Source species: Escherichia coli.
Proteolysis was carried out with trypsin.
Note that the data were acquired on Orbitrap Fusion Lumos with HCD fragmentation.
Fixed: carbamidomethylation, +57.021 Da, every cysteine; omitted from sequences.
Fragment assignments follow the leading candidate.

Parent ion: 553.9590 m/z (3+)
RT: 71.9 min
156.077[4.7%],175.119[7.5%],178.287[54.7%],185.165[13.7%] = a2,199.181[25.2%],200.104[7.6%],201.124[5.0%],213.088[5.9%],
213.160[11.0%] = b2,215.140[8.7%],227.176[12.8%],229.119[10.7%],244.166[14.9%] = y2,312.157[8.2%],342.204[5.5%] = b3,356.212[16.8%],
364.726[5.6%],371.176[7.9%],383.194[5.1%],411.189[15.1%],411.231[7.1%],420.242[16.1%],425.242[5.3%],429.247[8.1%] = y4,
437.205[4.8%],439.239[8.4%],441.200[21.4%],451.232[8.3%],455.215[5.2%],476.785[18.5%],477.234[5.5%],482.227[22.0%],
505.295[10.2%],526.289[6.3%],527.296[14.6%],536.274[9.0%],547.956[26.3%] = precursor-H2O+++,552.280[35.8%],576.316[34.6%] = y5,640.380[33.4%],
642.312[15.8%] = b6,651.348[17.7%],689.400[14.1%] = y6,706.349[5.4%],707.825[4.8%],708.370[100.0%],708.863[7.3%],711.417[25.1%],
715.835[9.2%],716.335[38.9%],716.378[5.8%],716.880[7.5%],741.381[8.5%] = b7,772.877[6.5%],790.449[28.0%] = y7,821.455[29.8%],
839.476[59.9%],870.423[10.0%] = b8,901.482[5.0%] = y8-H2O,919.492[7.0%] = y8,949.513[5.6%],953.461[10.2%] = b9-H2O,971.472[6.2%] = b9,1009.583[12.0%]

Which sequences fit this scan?
IVEQGDVETLFNAPK
How sure: 99%
Other candidates: n/a

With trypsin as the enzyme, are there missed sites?
Zero.

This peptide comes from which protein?
Nickel import ATP-binding protein NikD (nikD, Q8X5U1), residues 219 to 233.

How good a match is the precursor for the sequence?
+2.2 ppm, based on a calculated m/z of 553.9578.